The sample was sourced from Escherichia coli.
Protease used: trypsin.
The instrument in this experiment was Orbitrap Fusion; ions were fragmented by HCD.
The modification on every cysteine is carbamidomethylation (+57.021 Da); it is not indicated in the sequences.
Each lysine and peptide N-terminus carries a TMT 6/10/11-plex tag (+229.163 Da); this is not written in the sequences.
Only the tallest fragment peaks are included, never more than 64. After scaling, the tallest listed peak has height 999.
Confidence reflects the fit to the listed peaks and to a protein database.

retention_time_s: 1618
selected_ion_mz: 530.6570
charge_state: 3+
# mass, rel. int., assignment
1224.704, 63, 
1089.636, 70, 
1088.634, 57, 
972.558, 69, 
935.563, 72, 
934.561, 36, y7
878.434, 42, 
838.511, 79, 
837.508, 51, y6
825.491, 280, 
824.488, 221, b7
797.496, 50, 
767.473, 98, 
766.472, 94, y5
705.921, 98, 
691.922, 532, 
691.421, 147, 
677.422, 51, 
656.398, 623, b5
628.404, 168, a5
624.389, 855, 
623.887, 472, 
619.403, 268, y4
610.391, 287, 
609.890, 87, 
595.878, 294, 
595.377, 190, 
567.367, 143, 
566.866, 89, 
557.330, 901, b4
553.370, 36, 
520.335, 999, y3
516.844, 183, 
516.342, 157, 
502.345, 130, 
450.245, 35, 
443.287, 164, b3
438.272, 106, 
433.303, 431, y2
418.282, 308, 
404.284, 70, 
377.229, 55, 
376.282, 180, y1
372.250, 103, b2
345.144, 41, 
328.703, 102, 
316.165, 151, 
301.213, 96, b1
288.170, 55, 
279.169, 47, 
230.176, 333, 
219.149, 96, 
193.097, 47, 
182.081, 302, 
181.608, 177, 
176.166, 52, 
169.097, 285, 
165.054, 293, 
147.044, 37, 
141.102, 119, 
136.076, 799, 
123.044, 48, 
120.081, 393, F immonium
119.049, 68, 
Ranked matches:
  AAANVPAFVSGK [99%]
PTMs: only the fixed ones | Elemental formula: C67[13C]8H122N16[15N]2O19 | Mass error: +9.4 ppm | Backbone bonds with an ion: 11 of 11 | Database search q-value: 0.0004 | Organism: Escherichia coli